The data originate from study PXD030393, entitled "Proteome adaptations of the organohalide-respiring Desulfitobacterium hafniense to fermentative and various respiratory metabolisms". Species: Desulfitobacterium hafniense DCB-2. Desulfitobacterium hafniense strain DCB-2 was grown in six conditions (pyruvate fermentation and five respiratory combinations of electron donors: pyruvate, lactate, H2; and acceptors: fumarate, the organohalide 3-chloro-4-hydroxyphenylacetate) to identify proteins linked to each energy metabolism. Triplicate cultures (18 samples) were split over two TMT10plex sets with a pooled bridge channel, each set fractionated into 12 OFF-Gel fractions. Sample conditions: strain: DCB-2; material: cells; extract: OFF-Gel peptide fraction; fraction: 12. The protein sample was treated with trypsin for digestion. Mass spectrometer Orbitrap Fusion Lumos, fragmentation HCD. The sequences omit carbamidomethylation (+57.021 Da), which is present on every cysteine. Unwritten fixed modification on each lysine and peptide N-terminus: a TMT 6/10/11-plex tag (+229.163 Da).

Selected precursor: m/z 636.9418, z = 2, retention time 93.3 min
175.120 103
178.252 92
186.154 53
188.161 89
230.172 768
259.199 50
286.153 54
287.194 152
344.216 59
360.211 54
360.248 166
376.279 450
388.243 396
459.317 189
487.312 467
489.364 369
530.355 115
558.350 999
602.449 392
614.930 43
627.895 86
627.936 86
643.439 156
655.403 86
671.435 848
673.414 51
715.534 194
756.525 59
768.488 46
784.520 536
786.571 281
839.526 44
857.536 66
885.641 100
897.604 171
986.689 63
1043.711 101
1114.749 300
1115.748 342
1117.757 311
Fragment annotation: 230.172 -> tag ion, 259.199 -> a(1), 287.194 -> b(1), 360.248 -> a(2), 376.279 -> y(1), 388.243 -> b(2), 459.317 -> a(3), 487.312 -> b(3), 489.364 -> y(2), 530.355 -> a(4), 558.350 -> b(4), 602.449 -> y(3), 627.936 -> precursor-H2O^2, 643.439 -> a(5), 671.435 -> b(5), 715.534 -> y(4), 756.525 -> a(6), 784.520 -> b(6), 786.571 -> y(5), 885.641 -> y(6), 897.604 -> b(7), 986.689 -> y(7)
Candidate: GTVAIILK
Match probability: 99%
Mods: only the fixed ones; Precursor mass error: +8.5 ppm; Matched intensity: 78%; Bonds covered: 7 of 7; Source protein: Phage-like element pbsx protein XkdK (Dhaf_4803, B8FZ46); Location: 24-31; Organism: Desulfitobacterium hafniense; Observed mass: 1271.869 Da; Order not shown by the fragments: none